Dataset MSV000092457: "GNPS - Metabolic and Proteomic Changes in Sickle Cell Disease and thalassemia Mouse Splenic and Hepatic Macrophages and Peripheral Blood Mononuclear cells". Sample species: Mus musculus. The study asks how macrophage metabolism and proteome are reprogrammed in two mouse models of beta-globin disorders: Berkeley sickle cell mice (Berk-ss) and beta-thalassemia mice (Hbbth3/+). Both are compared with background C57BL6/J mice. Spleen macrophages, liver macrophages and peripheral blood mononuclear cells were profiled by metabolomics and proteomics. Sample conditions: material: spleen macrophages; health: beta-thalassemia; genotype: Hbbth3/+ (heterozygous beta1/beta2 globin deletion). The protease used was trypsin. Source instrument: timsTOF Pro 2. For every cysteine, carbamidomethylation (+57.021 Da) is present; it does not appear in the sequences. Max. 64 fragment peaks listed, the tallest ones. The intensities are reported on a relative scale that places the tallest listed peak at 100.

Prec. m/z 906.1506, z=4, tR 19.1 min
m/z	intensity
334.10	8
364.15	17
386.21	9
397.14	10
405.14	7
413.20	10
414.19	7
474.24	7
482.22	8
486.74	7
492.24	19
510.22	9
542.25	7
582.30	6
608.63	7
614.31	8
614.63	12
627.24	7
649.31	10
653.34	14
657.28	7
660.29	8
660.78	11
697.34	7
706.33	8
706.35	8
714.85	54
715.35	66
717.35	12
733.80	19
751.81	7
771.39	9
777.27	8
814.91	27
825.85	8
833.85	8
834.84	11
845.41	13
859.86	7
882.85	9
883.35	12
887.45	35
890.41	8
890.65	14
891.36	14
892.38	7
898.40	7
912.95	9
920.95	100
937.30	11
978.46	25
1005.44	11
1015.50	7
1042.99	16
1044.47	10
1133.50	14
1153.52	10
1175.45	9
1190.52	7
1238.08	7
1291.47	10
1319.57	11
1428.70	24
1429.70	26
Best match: DFTKPQQCGAGEM(ox)AEDPDSIPSTQQPHAAHNQL 99%
Mods: oxidation on M13; Formula: C150H229N45O56S2; Monoisotopic mass: 3620.5896 Da; Precursor mass error: -4.5 ppm; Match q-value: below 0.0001
Assigned peaks:
334.10	8	?
364.15	17	b3
386.21	9	?
397.14	10	?
405.14	7	int AGEM(ox)
413.20	10	?
414.19	7	?
474.24	7	b4-H2O
482.22	8	?
486.74	7	?
492.24	19	b4
510.22	9	?
542.25	7	?
582.30	6	y5
608.63	7	?
614.31	8	y17(3+)
614.63	12	?
627.24	7	?
649.31	10	?
653.34	14	y6
657.28	7	?
660.29	8	b12(2+)
660.78	11	?
697.34	7	?
706.33	8	y13-NH3(2+)
706.35	8	?
714.85	54	y13(2+)
715.35	66	y13(2+)+i
717.35	12	b6
733.80	19	b13(2+)
751.81	7	?
771.39	9	y14(2+)
777.27	8	?
814.91	27	y15(2+)
825.85	8	?
833.85	8	b15(2+)
834.84	11	?
845.41	13	b7
859.86	7	?
882.85	9	b16-NH3(2+)
883.35	12	b16-NH3(2+)+i
887.45	35	y8
890.41	8	?
890.65	14	?
891.36	14	b16(2+)
892.38	7	?
898.40	7	?
912.95	9	?
920.95	100	y17(2+)
937.30	11	?
978.46	25	y18(2+)
1005.44	11	b8
1015.50	7	y9
1042.99	16	y19(2+)
1044.47	10	?
1133.50	14	b10
1153.52	10	?
1175.45	9	?
1190.52	7	b11
1238.08	7	?
1291.47	10	?
1319.57	11	b12
1428.70	24	y13
1429.70	26	y13+i